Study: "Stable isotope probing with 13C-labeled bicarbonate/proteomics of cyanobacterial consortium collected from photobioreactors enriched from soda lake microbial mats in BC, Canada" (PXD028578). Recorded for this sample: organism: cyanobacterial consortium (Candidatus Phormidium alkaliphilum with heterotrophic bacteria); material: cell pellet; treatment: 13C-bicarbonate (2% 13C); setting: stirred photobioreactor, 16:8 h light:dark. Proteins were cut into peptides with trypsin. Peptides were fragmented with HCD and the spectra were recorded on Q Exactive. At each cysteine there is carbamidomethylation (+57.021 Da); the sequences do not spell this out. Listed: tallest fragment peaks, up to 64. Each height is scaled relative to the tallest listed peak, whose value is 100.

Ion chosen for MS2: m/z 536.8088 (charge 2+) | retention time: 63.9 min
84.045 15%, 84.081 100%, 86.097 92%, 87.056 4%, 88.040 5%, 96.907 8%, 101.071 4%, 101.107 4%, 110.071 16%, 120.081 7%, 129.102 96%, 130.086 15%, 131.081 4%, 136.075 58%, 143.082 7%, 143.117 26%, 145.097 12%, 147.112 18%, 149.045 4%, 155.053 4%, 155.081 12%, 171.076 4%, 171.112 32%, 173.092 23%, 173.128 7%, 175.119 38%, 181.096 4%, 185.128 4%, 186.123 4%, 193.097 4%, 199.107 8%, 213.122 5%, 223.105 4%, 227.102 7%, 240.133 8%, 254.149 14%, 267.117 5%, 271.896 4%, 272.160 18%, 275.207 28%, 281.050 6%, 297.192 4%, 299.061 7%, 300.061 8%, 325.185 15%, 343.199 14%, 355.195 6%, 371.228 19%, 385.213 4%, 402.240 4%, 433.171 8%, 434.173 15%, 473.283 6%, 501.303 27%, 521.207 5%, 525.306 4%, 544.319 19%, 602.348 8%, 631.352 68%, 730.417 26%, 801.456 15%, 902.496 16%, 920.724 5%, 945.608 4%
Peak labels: Q-NH3 immonium 84.045; Q immonium 101.071; a2+ 143.117; b2+ 171.112; y1+ 175.119; b3-H2O+ 254.149; b3+ 272.160; b4-H2O+ 325.185; b4+ 343.199; y3-NH3+ 385.213; y3+ 402.240; y4+ 473.283; y5+ 544.319; y6+ 631.352; y7+ 730.417; y8+ 801.456; y9+ 902.496
Putative IDs:
1. VATAVSAAVQR [almost certain]
PTMs: none
Molecular formula: C45H81N15O15
Monoisotopic mass: 1071.6037 Da
Explained intensity: 32%
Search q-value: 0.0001
Measured neutral mass: 1071.603 Da
Order not shown by the fragments: V1-A2, V9-Q10